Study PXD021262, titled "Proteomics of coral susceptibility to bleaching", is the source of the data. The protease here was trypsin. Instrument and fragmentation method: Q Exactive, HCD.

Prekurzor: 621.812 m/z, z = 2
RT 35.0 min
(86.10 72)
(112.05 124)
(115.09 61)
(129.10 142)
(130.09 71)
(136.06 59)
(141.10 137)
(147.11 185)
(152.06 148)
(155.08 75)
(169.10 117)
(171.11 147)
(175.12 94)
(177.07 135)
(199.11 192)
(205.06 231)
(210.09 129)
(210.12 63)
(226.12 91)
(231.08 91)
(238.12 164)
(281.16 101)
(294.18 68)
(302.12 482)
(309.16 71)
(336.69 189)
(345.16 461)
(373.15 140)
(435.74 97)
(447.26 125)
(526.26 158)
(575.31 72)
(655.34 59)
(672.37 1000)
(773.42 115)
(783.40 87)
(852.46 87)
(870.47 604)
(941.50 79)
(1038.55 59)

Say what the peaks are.
129.10 y1-H2O, 130.09 y1-NH3, 147.11 y1, 177.07 a2, 205.06 b2, 226.12 internal-GPA, 238.12 b3-CH4SO, 302.12 b3, 309.16 b4-CH4SO, 345.16 a4, 373.15 b4, 435.74 y9^2+, 447.26 y4, 773.42 y8, 852.46 y9-H2O, 870.47 y9, 941.50 y10, 1038.55 y11

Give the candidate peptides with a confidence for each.
M[Oxidation]GPAPAPGTSNVK
Confidence: confident

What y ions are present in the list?
y1, y4, y8, y9, y10 and y11.

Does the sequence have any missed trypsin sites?
The peptide contains none.

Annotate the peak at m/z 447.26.
The signal at m/z 447.26 is annotated y4: the last 4 residues (SNVK), charge 1+.

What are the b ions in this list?
b2, b3 and b4.